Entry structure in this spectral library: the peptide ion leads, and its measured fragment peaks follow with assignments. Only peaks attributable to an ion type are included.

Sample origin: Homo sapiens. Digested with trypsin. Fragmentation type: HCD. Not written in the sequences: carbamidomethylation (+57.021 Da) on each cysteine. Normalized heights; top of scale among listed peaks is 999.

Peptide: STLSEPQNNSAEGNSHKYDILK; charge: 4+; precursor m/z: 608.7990
• m/z 129.103 intensiteit 236 y1-H2O
• m/z 130.087 intensiteit 178 y1-NH3
• m/z 147.113 intensiteit 392 y1
• m/z 161.092 intensiteit 498 a2
• m/z 171.077 intensiteit 254 b2-H2O
• m/z 183.113 intensiteit 174 int(LS-H2O)
• m/z 187.144 intensiteit 127 y3²⁺
• m/z 189.087 intensiteit 909 b2
• m/z 201.124 intensiteit 186 int(LS)
• m/z 226.119 intensiteit 558 int(PQ)
• m/z 243.110 intensiteit 252 int(QN)
• m/z 260.197 intensiteit 212 y2
• m/z 284.161 intensiteit 619 b3-H2O
• m/z 340.162 intensiteit 270 int(PQN)
• m/z 371.193 intensiteit 77 b4-H2O
• m/z 373.283 intensiteit 270 y3
• m/z 454.208 intensiteit 175 int(PQNN)
• m/z 500.237 intensiteit 346 b5-H2O
• m/z 518.246 intensiteit 199 b5
• m/z 541.238 intensiteit 72 int(PQNNS)
• m/z 587.818 intensiteit 447 y10²⁺
• m/z 638.983 intensiteit 999 y17³⁺
• m/z 643.331 intensiteit 149 y11-H2O²⁺
• m/z 651.369 intensiteit 121 y5
• m/z 652.340 intensiteit 474 y11²⁺
• m/z 687.856 intensiteit 779 y12²⁺
• m/z 731.370 intensiteit 778 y13²⁺
• m/z 743.365 intensiteit 135 b7
• m/z 779.470 intensiteit 230 y6
• m/z 779.880 intensiteit 158 y14-NH3²⁺
• m/z 788.395 intensiteit 381 y14²⁺
• m/z 836.903 intensiteit 199 y15-NH3²⁺
• m/z 837.398 intensiteit 248 y15-NH3²⁺ 13C
• m/z 845.417 intensiteit 375 y15²⁺
• m/z 900.929 intensiteit 72 y16-NH3²⁺
• m/z 949.469 intensiteit 167 y17-NH3²⁺
• m/z 957.971 intensiteit 404 y17²⁺
• m/z 1174.616 intensiteit 133 y10
Match confidence: 99%

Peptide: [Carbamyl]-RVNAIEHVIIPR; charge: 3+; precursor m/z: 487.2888
• m/z 175.119 intensiteit 506 y1
• m/z 209.140 intensiteit 70 int(HV-CO)
• m/z 237.134 intensiteit 121 int(HV)
• m/z 249.097 intensiteit 89 int(EH-H2O)
• m/z 255.145 intensiteit 477 y2-NH3
• m/z 267.108 intensiteit 131 int(EH)
• m/z 272.171 intensiteit 250 y2
• m/z 367.737 intensiteit 306 y6²⁺
• m/z 385.256 intensiteit 157 y3
• m/z 413.227 intensiteit 69 b3
• m/z 432.227 intensiteit 229 b7²⁺
• m/z 456.265 intensiteit 89 a4
• m/z 484.262 intensiteit 484 b4
• m/z 498.339 intensiteit 999 y4
• m/z 569.350 intensiteit 147 a5
• m/z 580.314 intensiteit 65 b5-NH3
• m/z 597.345 intensiteit 221 b5
• m/z 597.407 intensiteit 849 y5
• m/z 698.393 intensiteit 189 a6
• m/z 709.359 intensiteit 234 b6-NH3
• m/z 726.387 intensiteit 881 b6
• m/z 734.467 intensiteit 226 y6
• m/z 863.439 intensiteit 72 b7
• m/z 863.508 intensiteit 189 y7
Match confidence: 99%

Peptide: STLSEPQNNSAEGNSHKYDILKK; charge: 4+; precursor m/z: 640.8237
• m/z 129.103 intensiteit 184 y1-H2O
• m/z 147.113 intensiteit 54 y1
• m/z 161.093 intensiteit 178 a2
• m/z 171.077 intensiteit 79 b2-H2O
• m/z 189.088 intensiteit 378 b2
• m/z 217.082 intensiteit 40 int(SE)
• m/z 226.118 intensiteit 171 int(PQ)
• m/z 229.094 intensiteit 34 int(NN)
• m/z 275.209 intensiteit 60 y2
• m/z 284.161 intensiteit 295 b3-H2O
• m/z 340.163 intensiteit 74 int(PQN)
• m/z 371.194 intensiteit 51 b4-H2O
• m/z 500.235 intensiteit 137 b5-H2O
• m/z 501.380 intensiteit 70 y4
• m/z 518.243 intensiteit 41 b5
• m/z 651.864 intensiteit 193 y11²⁺
• m/z 681.682 intensiteit 999 y18³⁺
• m/z 707.378 intensiteit 59 y12-H2O²⁺
• m/z 716.383 intensiteit 169 y12²⁺
• m/z 716.886 intensiteit 172 y12²⁺ 13C
• m/z 724.687 intensiteit 40 y19³⁺
• m/z 751.905 intensiteit 311 y13²⁺
• m/z 752.409 intensiteit 330 y13²⁺ 13C
• m/z 791.401 intensiteit 47 y21³⁺
• m/z 795.423 intensiteit 232 y14²⁺
• m/z 795.925 intensiteit 379 y14²⁺ 13C
• m/z 852.437 intensiteit 178 y15²⁺
• m/z 900.946 intensiteit 77 y16-NH3²⁺
• m/z 909.455 intensiteit 264 y16²⁺
• m/z 1013.514 intensiteit 62 y18-NH3²⁺
• m/z 1022.019 intensiteit 160 y18²⁺
Match confidence: 99%

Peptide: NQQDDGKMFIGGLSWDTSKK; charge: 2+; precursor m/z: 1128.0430
• m/z 129.102 intensiteit 647 y1-H2O
• m/z 147.113 intensiteit 112 y1
• m/z 159.091 intensiteit 90 imm. W
• m/z 186.123 intensiteit 83 int(GK)
• m/z 216.134 intensiteit 221 int(SK)
• m/z 226.082 intensiteit 277 b2-NH3
• m/z 243.108 intensiteit 659 b2
• m/z 275.207 intensiteit 208 y2
• m/z 317.181 intensiteit 89 int(TSK)
• m/z 354.140 intensiteit 136 b3-NH3
• m/z 359.119 intensiteit 100 int(QDD)
• m/z 362.239 intensiteit 316 y3
• m/z 371.167 intensiteit 256 b3
• m/z 389.145 intensiteit 90 int(SWD)
• m/z 463.286 intensiteit 607 y4
• m/z 469.167 intensiteit 86 b4-NH3
• m/z 486.194 intensiteit 141 b4
• m/z 490.194 intensiteit 76 int(SWDT)
• m/z 578.312 intensiteit 384 y5
• m/z 584.190 intensiteit 67 b5-NH3
• m/z 601.219 intensiteit 167 b5
• m/z 641.209 intensiteit 68 b6-NH3
• m/z 658.240 intensiteit 115 b6
• m/z 764.392 intensiteit 223 y6
• m/z 786.339 intensiteit 124 b7
• m/z 833.418 intensiteit 68 y7-H2O
• m/z 851.423 intensiteit 462 y7
• m/z 899.359 intensiteit 164 b8-H2O
• m/z 917.371 intensiteit 267 b8
• m/z 964.504 intensiteit 78 y8
• m/z 998.476 intensiteit 108 y18-NH3²⁺
• m/z 1021.530 intensiteit 251 y9
• m/z 1047.421 intensiteit 76 b9-NH3
• m/z 1060.541 intensiteit 105 y10-H2O
• m/z 1064.441 intensiteit 157 b9
• m/z 1078.550 intensiteit 999 y10
• m/z 1119.034 intensiteit 79 prec-H2O²⁺
• m/z 1119.526 intensiteit 176 prec-NH3²⁺
• m/z 1177.531 intensiteit 141 b10
• m/z 1191.634 intensiteit 465 y11
• m/z 1338.702 intensiteit 574 y12
• m/z 1451.718 intensiteit 69 y13-H2O
• m/z 1469.743 intensiteit 542 y13
• m/z 1597.830 intensiteit 80 y14
• m/z 1654.854 intensiteit 231 y15
• m/z 1769.893 intensiteit 92 y16
• m/z 1792.785 intensiteit 92 b16
• m/z 1884.909 intensiteit 96 y17
Match confidence: 99%

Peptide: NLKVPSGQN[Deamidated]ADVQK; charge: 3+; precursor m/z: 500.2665
• m/z 101.071 intensiteit 195 imm. Q
• m/z 129.102 intensiteit 999 y1-H2O
• m/z 130.086 intensiteit 242 y1-NH3
• m/z 147.113 intensiteit 367 y1
• m/z 200.139 intensiteit 505 a2
• m/z 228.134 intensiteit 192 b2
• m/z 257.161 intensiteit 75 y2-H2O
• m/z 258.144 intensiteit 163 y2-NH3
• m/z 275.169 intensiteit 146 y2
• m/z 302.098 intensiteit 90 int(N[Deamidated]AD)
• m/z 339.202 intensiteit 173 b3-NH3
• m/z 370.171 intensiteit 81 int(PSGQ)
• m/z 374.238 intensiteit 129 y3
• m/z 438.270 intensiteit 74 b4-NH3
• m/z 455.298 intensiteit 227 b4
• m/z 489.268 intensiteit 150 y4
• m/z 522.750 intensiteit 87 y10²⁺
• m/z 560.304 intensiteit 160 y5
• m/z 675.330 intensiteit 442 y6
• m/z 786.359 intensiteit 132 y7-NH3
• m/z 1044.489 intensiteit 92 y10
Match confidence: 98%